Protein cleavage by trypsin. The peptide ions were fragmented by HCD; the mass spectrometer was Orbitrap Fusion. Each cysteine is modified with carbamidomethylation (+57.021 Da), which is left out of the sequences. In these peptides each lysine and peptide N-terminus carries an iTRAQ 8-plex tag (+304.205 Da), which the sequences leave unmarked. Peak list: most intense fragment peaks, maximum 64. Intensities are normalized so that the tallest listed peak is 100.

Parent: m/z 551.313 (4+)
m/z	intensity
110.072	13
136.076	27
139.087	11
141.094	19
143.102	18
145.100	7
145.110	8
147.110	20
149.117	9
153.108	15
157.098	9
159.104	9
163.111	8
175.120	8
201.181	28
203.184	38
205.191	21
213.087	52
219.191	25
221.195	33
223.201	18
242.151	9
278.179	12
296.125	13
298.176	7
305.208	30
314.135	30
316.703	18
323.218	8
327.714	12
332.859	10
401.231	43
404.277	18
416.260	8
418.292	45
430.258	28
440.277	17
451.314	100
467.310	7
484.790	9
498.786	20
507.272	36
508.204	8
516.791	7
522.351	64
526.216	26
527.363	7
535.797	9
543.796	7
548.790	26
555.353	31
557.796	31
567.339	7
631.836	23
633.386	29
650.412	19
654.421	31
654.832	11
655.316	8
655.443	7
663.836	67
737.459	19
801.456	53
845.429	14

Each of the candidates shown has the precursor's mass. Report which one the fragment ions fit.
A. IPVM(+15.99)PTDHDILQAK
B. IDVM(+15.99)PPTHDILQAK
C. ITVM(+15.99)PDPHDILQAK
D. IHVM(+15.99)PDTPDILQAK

(D)
Count the b and y ions that match: 5 for A, 5 for B, 5 for C and 13 for D.

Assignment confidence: 99%
Fragment ions: Imm-H (110.072), internal PD (213.087), internal LQ (242.151), b2^2+ (278.179), internal PDT-H2O (296.125), internal PDT (314.135), b3^2+ (327.714), b4^2+ (401.231), b1 (418.292), y1 (451.314), b6^2+ (507.272), y2 (522.351), internal PDTPD (526.216), a2 (527.363), b7-H2O^2+ (548.790), b2 (555.353), b7^2+ (557.796), y3-NH3 (633.386), y3 (650.412), b3 (654.421), b9-H2O^2+ (654.832), b9^2+ (663.836), b4-CH4SO (737.459), b4 (801.456)